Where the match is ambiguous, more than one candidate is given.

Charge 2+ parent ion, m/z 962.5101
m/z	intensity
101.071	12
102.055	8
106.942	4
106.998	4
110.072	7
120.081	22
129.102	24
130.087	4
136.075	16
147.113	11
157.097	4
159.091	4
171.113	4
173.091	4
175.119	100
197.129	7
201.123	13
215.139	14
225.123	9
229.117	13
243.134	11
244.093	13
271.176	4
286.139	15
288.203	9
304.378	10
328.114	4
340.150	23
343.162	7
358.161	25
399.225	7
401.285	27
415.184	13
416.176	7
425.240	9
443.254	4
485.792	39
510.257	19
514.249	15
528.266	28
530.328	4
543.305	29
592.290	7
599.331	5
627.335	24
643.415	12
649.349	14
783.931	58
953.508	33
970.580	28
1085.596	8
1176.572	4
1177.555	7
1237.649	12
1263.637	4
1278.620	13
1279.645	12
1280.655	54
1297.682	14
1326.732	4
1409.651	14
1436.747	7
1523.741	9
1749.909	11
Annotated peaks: 175.119: y1 | 288.203: y2 | 401.285: y3 | 530.328: y4 | 643.415: y5 | 970.580: y8 | 485.792: y8^2 | 1085.596: y9 | 543.305: y9^2 | 1297.682: y11 | 649.349: y11^2 | 783.931: y14^2 | 243.134: b2 | 358.161: b3 | 528.266: b5 | 627.335: b6 | 1523.741: b14 | 1749.909: b16 | 271.176: y2-17 | 1280.655: y11-17 | 1436.747: y13-17 | 225.123: b2-18 | 340.150: b3-18 | 510.257: b5-18 | 102.055: a1 | 215.139: a2 | 953.508: parent-18^2 | 129.102: internal-GV-28 | 157.097: internal-GV | 171.113: internal-IG | 197.129: internal-VP | 201.123: internal-LD-28 | 229.117: internal-LD | 286.139: internal-DIG | 328.114: internal-PDD | 399.225: internal-LDIG
Putative peptide: ELDIGVPDDNGRLEILR (0.99)
Modifications: none | Formula: C82H138N24O29 | Theoretical neutral mass: 1923.0062 Da | Mass error: -0.3 ppm | Bond coverage: 11 of 16 | Stretches of unproven order: E1-L2, I4-G5, P7-D8, N10-R12

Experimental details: Sample species: Prorocentrum donghaiense. Conditions of this sample: material: cells (field phytoplankton); setting: coastal sea, dinoflagellate bloom area; extract: tryptic peptides, high-pH reversed-phase fraction. The proteins underwent trypsin digestion. MS/MS on Q Exactive HF, fragmentation by HCD.